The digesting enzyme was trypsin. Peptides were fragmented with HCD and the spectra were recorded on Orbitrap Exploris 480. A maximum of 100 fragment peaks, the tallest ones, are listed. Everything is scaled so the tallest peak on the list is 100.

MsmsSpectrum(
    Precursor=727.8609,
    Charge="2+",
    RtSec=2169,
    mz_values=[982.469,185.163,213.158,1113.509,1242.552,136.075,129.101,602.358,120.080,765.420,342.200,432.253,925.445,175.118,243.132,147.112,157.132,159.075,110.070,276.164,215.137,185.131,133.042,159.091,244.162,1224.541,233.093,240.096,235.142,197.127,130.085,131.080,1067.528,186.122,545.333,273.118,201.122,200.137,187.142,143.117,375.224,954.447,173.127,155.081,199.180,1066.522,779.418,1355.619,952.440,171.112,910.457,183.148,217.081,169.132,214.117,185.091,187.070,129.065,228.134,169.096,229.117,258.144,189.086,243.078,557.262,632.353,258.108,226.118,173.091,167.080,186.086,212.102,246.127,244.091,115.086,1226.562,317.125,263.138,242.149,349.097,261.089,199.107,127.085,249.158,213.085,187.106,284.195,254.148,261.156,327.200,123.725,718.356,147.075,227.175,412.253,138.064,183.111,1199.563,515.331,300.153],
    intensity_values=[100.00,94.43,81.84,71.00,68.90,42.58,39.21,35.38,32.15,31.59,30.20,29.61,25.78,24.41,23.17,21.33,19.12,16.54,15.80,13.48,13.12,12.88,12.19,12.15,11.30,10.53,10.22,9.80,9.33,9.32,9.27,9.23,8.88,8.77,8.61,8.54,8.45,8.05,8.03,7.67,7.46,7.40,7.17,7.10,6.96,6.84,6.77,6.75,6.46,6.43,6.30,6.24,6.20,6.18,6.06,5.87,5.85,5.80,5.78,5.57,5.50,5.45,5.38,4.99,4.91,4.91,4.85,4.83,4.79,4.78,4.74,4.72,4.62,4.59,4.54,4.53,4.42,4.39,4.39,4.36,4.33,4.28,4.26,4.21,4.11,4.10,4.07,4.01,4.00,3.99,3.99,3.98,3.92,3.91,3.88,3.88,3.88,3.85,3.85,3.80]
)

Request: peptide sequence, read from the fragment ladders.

The precursor at m/z 727.8609, charge 2+, has a neutral mass of 1453.707 Da.

Start at 19.018 (water plus a proton) and follow the y series from the C-terminus:
y1 175.118: +156.100 = R
y2 276.164: +101.046 = T
y 432.253: +156.089 = tentatively R, or G + V, order unknown
y 545.333: +113.080 = L/I
y 602.358: +57.025 = G
y 765.420: +163.062 = Y
y 925.445: +160.025 = C(+57.02)
y 982.469: +57.024 = G
y 1113.509: +131.040 = M
y 1242.552: +129.043 = E
Intact peptide (MH+) less the final y ion: 212.16 = tentatively L/I + V, order unknown

Stepping through the b ions from the N-terminus, beginning from a proton (1.007):
b2 213.158: +212.151 = tentatively L/I + V, order unknown
b3 342.200: +129.042 = E

Result: {212.151}EMGC[+57.0215]YGL{156.089}TR, incomplete where a mass is shown. Mass does not tell L from I, so L stands for either.

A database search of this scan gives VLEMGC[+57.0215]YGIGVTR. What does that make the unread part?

VL weighs 212.152, for the gap of 212.151.
GV weighs 156.090, for the gap of 156.089.
The whole peptide comes to 1453.706 Da, against 1453.707 measured.

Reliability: 0.99
Explained peaks:
175.118 y(1)
276.164 y(2)
432.253 y(4)
545.333 y(5)
602.358 y(6)
765.420 y(7)
925.445 y(8)
982.469 y(9)
1113.509 y(10)
557.262 y(10)^2
1242.552 y(11)
213.158 b(2)
342.200 b(3)
1224.541 y(11)-18
185.163 a(2)
143.117 internal-GI-28
171.112 internal-GI
173.127 internal-VT-28
183.111 internal-VT-18
201.122 internal-VT
215.137 internal-LE-28
228.134 internal-GIG
233.093 internal-EM-28
243.078 internal-EM-18
243.132 internal-LE
258.144 internal-GVT
261.089 internal-EM
327.200 internal-GIGV
349.097 internal-MGC[+57.0215]
133.042 Imm-C(cam)
136.075 Imm-Y